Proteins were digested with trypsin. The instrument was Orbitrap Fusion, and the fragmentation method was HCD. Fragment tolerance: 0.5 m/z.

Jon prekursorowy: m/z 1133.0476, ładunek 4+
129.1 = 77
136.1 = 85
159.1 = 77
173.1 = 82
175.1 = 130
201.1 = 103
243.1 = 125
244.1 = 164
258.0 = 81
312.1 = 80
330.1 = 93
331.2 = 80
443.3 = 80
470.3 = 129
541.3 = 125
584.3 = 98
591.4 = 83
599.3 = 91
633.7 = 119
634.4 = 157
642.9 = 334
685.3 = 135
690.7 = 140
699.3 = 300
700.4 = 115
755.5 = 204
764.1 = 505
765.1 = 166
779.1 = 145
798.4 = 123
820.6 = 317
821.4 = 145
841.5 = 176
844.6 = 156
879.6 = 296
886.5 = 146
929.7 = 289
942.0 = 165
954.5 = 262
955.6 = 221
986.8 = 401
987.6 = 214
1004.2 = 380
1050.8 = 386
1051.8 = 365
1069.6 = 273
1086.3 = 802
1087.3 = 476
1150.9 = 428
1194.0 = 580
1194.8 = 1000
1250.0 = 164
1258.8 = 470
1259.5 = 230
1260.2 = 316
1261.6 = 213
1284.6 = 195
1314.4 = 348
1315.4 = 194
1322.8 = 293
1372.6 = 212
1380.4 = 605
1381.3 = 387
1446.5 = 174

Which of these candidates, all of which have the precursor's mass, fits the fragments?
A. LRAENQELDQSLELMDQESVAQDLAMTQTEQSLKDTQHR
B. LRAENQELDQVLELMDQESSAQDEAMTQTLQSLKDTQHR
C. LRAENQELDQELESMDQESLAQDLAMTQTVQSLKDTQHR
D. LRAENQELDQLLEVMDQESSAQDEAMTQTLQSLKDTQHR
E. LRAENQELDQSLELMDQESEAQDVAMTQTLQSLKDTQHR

LRAENQELDQSLELMDQESEAQDVAMTQTLQSLKDTQHR, listed as E. Series b and y, matched ions: 20 for A, 12 for B, 17 for C, 12 for D and 26 for E.

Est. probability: 0.99
Matched peaks: b2²⁺ at 136.1, y1 at 175.1, y2 at 312.1, b4 at 470.3, y4 at 541.3, b5 at 584.3, b10²⁺ at 599.3, b11²⁺ at 642.9, b12²⁺ at 699.3, b13²⁺ at 764.1, b14²⁺ at 820.6, b7 at 841.5, y15²⁺ or y7-H2O at 879.6, b8 at 954.5, y17²⁺ at 986.8, y18²⁺ at 1050.8, b9 at 1069.6, y19²⁺ at 1086.3, y20²⁺ at 1150.9, y21²⁺ at 1194.0, y22²⁺ at 1258.8, b11 at 1284.6, y23²⁺ at 1322.8, y24²⁺ at 1380.4